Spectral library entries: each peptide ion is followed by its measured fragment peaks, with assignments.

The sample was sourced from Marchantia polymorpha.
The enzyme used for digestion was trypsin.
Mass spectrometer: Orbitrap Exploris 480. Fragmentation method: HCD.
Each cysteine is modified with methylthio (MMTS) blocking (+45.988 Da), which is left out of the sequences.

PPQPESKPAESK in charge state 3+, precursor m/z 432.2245
120.081:3
126.055:4
129.096:7
129.102:100 y1-18
130.086:12 y1-17
136.076:3
141.102:4 internal PA-28
147.112:13 y1
158.092:5
163.215:3
169.097:12 internal PA
175.119:4
181.097:5
185.165:7
195.112:6 b2
198.124:20 internal PQ-28
199.107:6 internal PE-28
216.134:17 y2-18
226.118:32 internal PQ
227.102:6 internal PE
234.144:27 y2
244.166:4
266.142:24 y5^2+
298.139:15 internal PAE
305.161:5 b3-18
314.133:3 internal PES
323.171:18 b3
327.165:3
332.066:3
345.177:10 y3-18
385.172:9 internal PAES
399.875:5 y11^3+
400.722:6
403.184:4
424.219:3
434.224:11 y4
442.230:9 internal PESK
457.741:4 b9-18^2+
486.753:10 y9^2+
513.268:5 y5-18
515.295:3
521.272:7 a5
531.276:61 y5
541.775:5 y10-18^2+
542.269:4 y10-17^2+
549.266:10 b5
555.275:5
579.291:7
608.299:6 a6
616.302:6
618.286:7 b6-18
633.345:7
636.299:13 b6
638.601:3
649.326:8
650.329:17
653.326:5
686.359:3
739.359:6
746.401:9 y7
764.390:8 b7
766.979:3
954.477:4
972.499:29 y9
Conf.: 99%